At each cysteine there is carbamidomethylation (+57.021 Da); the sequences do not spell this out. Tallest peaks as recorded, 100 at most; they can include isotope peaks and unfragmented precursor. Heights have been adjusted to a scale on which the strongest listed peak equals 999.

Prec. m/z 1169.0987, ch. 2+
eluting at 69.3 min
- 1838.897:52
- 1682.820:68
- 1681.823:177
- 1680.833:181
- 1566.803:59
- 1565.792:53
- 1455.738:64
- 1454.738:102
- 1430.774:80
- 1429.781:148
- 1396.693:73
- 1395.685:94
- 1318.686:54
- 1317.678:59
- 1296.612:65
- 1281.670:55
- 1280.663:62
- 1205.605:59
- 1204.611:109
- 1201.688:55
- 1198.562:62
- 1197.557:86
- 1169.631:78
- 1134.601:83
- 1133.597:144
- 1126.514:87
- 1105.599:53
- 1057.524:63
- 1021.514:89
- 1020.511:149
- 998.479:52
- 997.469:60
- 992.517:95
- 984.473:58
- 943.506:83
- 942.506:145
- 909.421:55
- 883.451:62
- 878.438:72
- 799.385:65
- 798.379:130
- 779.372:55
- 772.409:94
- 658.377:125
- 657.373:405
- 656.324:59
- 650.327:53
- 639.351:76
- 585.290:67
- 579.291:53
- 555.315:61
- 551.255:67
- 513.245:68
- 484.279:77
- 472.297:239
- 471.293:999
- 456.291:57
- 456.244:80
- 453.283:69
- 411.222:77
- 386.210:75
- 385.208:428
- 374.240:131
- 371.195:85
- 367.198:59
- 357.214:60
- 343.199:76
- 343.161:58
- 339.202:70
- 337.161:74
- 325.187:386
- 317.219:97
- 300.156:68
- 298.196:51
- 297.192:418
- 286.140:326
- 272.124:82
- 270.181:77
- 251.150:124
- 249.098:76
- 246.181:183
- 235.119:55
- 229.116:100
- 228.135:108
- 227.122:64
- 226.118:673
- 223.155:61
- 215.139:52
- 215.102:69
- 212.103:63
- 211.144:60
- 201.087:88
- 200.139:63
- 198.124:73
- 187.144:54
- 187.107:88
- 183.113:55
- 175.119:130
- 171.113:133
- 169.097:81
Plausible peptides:
1. VGLDVAEAQHLFDGLDWPGAVK (prob. 0.99)
Error: +1.2 ppm; Matched intensity: 64%; Bonds covered: 15 of 21; Neutral mass: 2336.183 Da; Residues whose order the peaks leave open: V1-L3, E7-Q9, G14-L15, V21-K22
Fragment assignments: int. PGA at 226.118; int. PGA M+1 at 227.122; int. GAV at 228.135; y2 at 246.181; b3 at 270.181; int. AEA at 272.124; int. GLD at 286.140; int. VAE at 300.156; y3 at 317.219; int. PGAV at 325.187; int. AQH at 337.161; y4-NH3 at 357.214; b4-H2O at 367.198; int. VAEA at 371.195; y4 at 374.240; b4 at 385.208; b4 M+1 at 386.210; y5 at 471.293; y5 M+1 at 472.297; b5 at 484.279; int. HLFD at 513.245; b6 at 555.315; y6 at 657.373; y6 M+1 at 658.377; b9 at 883.451; y9 at 942.506; y9 M+1 at 943.506; a10 at 992.517; b10 at 1020.511; b10 M+1 at 1021.514; y10 at 1057.524; a11 at 1105.599; b11 at 1133.597; b11 M+1 at 1134.601; y11 at 1204.611; y11 M+1 at 1205.605; b12 at 1280.663; b12 M+1 at 1281.670; y12 at 1317.678; y12 M+1 at 1318.686; b13 at 1395.685; b13 M+1 at 1396.693; y13 at 1454.738; y13 M+1 at 1455.738; b15 at 1565.792; b15 M+1 at 1566.803; b16 at 1680.833; b16 M+1 at 1681.823; b16 M+2 at 1682.820

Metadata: Peptides were generated by digestion with trypsin. Note that fragmentation was by HCD.